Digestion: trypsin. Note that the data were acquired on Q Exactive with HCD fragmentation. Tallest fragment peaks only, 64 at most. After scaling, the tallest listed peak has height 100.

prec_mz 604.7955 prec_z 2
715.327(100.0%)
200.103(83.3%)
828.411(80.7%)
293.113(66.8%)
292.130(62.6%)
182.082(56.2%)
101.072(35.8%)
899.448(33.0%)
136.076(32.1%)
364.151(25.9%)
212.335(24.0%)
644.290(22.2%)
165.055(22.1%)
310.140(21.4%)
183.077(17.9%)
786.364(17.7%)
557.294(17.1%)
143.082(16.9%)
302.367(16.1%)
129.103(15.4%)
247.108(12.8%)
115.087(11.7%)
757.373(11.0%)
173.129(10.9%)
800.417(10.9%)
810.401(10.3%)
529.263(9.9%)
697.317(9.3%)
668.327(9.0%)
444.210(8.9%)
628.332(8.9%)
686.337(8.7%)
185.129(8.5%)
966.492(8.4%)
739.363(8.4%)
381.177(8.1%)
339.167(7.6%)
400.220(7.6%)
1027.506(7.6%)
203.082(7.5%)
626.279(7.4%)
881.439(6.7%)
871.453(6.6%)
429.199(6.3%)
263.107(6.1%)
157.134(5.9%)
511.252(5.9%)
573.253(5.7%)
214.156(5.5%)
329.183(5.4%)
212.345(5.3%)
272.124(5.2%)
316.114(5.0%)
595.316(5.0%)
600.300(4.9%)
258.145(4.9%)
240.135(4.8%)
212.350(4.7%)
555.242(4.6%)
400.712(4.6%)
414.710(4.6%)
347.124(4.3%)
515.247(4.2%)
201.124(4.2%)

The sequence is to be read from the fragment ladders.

The precursor m/z of 604.7955 at charge 2+ translates to a neutral mass of 1207.576 Da.

y series, read from the C-terminus, starting from water plus a proton (19.018):
y1 182.082: +163.064 = Y
y2 310.140: +128.058 = Q
y3 381.177: +71.037 = A
MH+ exceeds the last y ion by 827.41, corresponding to an unresolved gap

b series (read from the N-terminus; start 1.007, a proton):
b2 143.082: +142.075 = possibly A + A
b3 272.124: +129.042 = E
b4 400.220: +128.096 = K
b5 529.263: +129.043 = E
b6 644.290: +115.027 = D
b7 715.327: +71.037 = A
b8 828.411: +113.084 = L/I
b9 899.448: +71.037 = A
b10 1027.506: +128.058 = Q
Last b ion to whole peptide (MH+, less water): 163.07 = Y

From these steps alone: {142.075}EKEDALAQY. I and L are not distinguished.

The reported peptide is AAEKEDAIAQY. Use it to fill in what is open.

The gap of 142.075 is AA, calculated 142.074.
The peptide's calculated mass is 1207.572 Da.

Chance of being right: 99%
Assignments: 182.082 y1 +Y | 310.140 y2 +Q | 381.177 y3 +A | 143.082 b2 +AA | 272.124 b3 +E | 400.220 b4 +K | 529.263 b5 +E | 644.290 b6 +D | 715.327 b7 +A | 828.411 b8 +I | 414.710 b8++ | 899.448 b9 +A | 1027.506 b10 +Q | 292.130 y2-H2O | 293.113 y2-NH3 | 364.151 y3-NH3 | 511.252 b5-H2O | 626.279 b6-H2O | 697.317 b7-H2O | 810.401 b8-H2O | 881.439 b9-H2O | 115.087 a2 | 800.417 a8 | 871.453 a9 | 157.134 AI-CO internal | 185.129 AI internal | 200.103 AQ internal | 240.135 EK-H2O internal | 258.145 EK internal | 316.114 EDA internal | 329.183 AEK internal | 429.199 EDAI internal | 444.210 KEDA internal | 101.072 immonium Q | 136.076 immonium Y